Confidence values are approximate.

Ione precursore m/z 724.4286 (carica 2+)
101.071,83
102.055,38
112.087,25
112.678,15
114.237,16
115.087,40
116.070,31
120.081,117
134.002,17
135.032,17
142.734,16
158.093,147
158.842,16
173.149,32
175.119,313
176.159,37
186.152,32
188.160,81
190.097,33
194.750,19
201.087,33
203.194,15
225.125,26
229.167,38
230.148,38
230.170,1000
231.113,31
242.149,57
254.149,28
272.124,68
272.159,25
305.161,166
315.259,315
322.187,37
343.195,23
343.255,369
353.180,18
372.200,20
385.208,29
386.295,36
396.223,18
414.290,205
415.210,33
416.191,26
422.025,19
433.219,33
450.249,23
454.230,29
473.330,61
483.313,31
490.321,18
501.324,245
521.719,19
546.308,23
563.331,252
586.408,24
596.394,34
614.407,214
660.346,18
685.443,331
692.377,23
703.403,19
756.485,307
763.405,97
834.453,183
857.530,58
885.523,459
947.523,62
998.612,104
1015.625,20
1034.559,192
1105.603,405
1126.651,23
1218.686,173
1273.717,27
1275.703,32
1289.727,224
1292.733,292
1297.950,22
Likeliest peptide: [+229.1629]-LASIAAELQFR
P(correct): 99%
Modified residues: a TMT 6/10/11-plex tag on the N-terminus; Precursor mass error: +2.0 ppm; Backbone bonds with an ion: 10 of 10; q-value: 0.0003; From protein: Mitogen-activated protein kinase kinase kinase 4 (MAP3K4, Q9Y6R4); Position in protein: 1235-1245; Protein's organism: Homo sapiens; Observed mass: 1446.843 Da; Stretches of unproven order: none
Ions assigned: whole tag (230.170), b7+ (885.523), y10+ (1105.603), b1+ (343.255), b5+ (685.443), a1+ (315.259), y1+ (175.119), b6+ (756.485), y4+ (563.331), b3+ (501.324), b4+ (614.407), b2+ (414.290), y9+ (1034.559), y7+ (834.453), y2-NH3+ (305.161), y1-NH3+ (158.093), immonium F (120.081), b8+ (998.612), y6+ (763.405), immonium Q (101.071), internal AAE (272.124), y8+ (947.523), a3+ (473.330), a7+ (857.530), internal LQ (242.149), immonium E (102.055), y2+ (322.187), a2+ (386.295), b4-H2O+ (596.394), y3-NH3+ (433.219), internal AE (201.087), b3-H2O+ (483.313), internal IAAE (385.208), internal ASI-H2O (254.149), b10+ (1273.717), internal ASI (272.159), immonium R-NH3 (112.087), a4+ (586.408), y4-NH3+ (546.308), b9+ (1126.651), internal ASIA (343.195), y3+ (450.249), y5+ (692.377)

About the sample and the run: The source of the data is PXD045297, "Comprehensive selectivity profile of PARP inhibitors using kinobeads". Sample organism: Homo sapiens. Lysate mix (HEK293, K-562, placenta, HepG2) incubated with kinobeads and inhibitor dose series (30 uM start, 5-fold dilution); TMT labelled, no offline fractionation, Orbitrap LC-MS/MS. Experimental condition: material: lysate mix of HEK293, K-562, HepG2 cells and placenta; method: kinobeads pull-down, TMT labelled. The peptides result from digestion with trypsin.